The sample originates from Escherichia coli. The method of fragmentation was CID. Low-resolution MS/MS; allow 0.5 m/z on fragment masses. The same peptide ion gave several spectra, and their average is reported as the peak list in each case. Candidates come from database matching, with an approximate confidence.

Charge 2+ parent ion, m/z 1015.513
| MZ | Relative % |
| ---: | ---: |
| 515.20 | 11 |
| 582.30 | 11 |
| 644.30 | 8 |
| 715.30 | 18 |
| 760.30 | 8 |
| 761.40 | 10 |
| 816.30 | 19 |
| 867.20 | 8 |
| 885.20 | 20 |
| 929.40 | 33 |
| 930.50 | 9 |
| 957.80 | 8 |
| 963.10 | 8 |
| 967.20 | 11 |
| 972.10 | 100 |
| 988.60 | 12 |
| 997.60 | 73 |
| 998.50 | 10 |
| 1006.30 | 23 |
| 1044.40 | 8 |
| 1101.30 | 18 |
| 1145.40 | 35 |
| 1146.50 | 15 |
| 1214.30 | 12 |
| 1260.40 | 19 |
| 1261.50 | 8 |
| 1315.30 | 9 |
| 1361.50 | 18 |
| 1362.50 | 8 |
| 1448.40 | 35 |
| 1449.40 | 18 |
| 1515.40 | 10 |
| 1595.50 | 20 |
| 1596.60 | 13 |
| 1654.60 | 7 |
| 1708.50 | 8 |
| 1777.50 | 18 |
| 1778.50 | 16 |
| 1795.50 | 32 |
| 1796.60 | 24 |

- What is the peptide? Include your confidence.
  PHSLFSTDTDLTAENLLR, confident

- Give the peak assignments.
  y4: 515.20
b5: 582.30
y5: 644.30
y6: 715.30
y7: 816.30
b8-H2O: 867.20
b8: 885.20
y8: 929.40
y8 13C: 930.50
y17-H2O++: 957.80
y17++: 967.20
precursor-H2O++: 1006.30
y9: 1044.40
b10: 1101.30
y10: 1145.40
y10 13C: 1146.50
b11: 1214.30
y11: 1260.40
y11 13C: 1261.50
b12: 1315.30
y12: 1361.50
y12 13C: 1362.50
y13: 1448.40
y13 13C: 1449.40
b14: 1515.40
y14: 1595.50
y14 13C: 1596.60
y15: 1708.50
y16: 1795.50
y16 13C: 1796.60